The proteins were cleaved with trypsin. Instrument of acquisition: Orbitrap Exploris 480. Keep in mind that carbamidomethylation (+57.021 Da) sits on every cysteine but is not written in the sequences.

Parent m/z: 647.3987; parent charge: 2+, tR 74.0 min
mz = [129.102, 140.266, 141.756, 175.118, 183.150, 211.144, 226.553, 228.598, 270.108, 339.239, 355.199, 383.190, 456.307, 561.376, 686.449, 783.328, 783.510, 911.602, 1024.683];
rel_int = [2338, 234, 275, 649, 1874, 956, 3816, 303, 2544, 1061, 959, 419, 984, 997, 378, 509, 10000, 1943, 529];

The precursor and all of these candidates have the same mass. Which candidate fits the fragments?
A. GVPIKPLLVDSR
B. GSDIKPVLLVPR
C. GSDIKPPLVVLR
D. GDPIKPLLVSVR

(D)
Count of matched b and y ions: 1 for A, 1 for B, 1 for C and 9 for D.

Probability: 99%
Ions assigned:
- 783.510: y7+
- 270.108: b3+
- 911.602: y8+
- 183.150: internal-PI-CO
- 339.239: internal-PIK
- 561.376: y10++
- 456.307: y8++
- 355.199: a4+
- 211.144: internal-PI
- 175.118: y1+
- 1024.683: y9+
- 383.190: b4+
- 686.449: y6+